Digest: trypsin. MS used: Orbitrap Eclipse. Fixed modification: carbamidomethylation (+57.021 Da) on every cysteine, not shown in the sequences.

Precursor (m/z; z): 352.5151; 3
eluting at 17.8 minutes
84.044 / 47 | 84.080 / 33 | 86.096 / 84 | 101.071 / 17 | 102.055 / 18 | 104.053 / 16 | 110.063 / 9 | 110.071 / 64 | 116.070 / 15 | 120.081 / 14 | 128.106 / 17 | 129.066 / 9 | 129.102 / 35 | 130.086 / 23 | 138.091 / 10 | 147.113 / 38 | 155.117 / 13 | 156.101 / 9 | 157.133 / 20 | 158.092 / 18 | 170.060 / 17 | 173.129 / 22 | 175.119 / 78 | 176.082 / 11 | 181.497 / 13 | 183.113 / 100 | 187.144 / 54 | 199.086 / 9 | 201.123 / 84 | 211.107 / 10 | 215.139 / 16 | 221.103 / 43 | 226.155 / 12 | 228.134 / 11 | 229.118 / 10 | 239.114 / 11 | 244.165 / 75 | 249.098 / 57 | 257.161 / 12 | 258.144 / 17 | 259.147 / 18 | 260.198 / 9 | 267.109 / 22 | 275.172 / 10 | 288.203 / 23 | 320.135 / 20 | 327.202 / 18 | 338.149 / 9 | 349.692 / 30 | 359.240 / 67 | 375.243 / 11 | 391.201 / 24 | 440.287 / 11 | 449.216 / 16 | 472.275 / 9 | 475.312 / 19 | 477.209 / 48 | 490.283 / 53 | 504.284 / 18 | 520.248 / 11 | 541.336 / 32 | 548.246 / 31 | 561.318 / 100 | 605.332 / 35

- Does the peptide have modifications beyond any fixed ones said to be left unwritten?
  None.

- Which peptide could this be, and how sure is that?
  1) EVEHAMAIR, probability 99%

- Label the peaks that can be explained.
  175.12: y1+, 288.20: y2+, 359.24: y3+, 490.28: y4+, 561.32: y5+, 349.69: y6++, 229.12: b2+, 158.09: y1-NH3+, 211.11: b2-H2O+, 477.21: b4-H2O+, 548.25: b5-H2O+, 102.06: a1+, 201.12: a2+, 239.11: internal-EH-CO, 249.10: internal-EH-H2O, 267.11: internal-EH, 84.04: immonium E-H2O, 86.10: immonium L/I, 104.05: immonium M, 110.07: immonium H

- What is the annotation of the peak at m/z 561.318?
  That's y5+ at m/z 561.318, in other words the last 5 residues (AMAIR), charge 1+.

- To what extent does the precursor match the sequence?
  The calculated value is m/z 352.5149, and the resulting error is +0.5 ppm.

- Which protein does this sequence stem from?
  NADH:ubiquinone reductase (non-electrogenic) (TGME49_288830, S8EWS1), residues 280 to 288.

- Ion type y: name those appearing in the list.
  y1, y2, y3, y4, y5 and y6.